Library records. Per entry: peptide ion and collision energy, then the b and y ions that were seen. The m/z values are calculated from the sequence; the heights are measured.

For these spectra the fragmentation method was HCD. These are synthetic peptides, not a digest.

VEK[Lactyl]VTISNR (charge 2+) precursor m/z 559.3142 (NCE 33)
175.119: 7 y1
229.118: 15 b2
289.162: 3 y2
376.194: 21 y3
429.234: 40 b3
445.259: 5 y7^2
472.258: 1 b8^2
489.278: 18 y4
509.780: 1 y8^2
528.303: 2 b4
590.326: 100 y5
629.350: 1 b5
689.394: 80 y6
889.510: 57 y7
943.509: 1 b8
1018.553: 10 y8

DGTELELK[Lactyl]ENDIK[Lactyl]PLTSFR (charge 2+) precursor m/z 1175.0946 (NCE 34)
175.119: 15 y1
274.103: 5 b3
322.187: 4 y2
403.146: 7 b4
409.219: 13 y3
510.267: 11 y4
516.230: 6 b5
623.351: 3 y5
645.273: 12 b6
720.404: 100 y6
758.357: 4 b7
920.520: 34 y7
958.473: 4 b8
1033.604: 23 y8
1148.631: 11 y9
1262.674: 20 y10
1391.717: 35 y11
1591.833: 25 y12
1704.917: 15 y13
1833.959: 7 y14

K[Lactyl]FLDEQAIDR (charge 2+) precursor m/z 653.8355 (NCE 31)
175.119: 72 y1
290.146: 10 y2
348.192: 37 b2
353.176: 5 b5^2
366.188: 5 y6^2
403.230: 9 y3
417.206: 4 b6^2
452.724: 2 b7^2
461.276: 15 b3
474.267: 23 y4
553.777: 1 y9^2
602.326: 13 y5
705.345: 1 b5
731.368: 30 y6
833.404: 1 b6
846.395: 50 y7
904.441: 7 b7
959.479: 100 y8
1106.548: 22 y9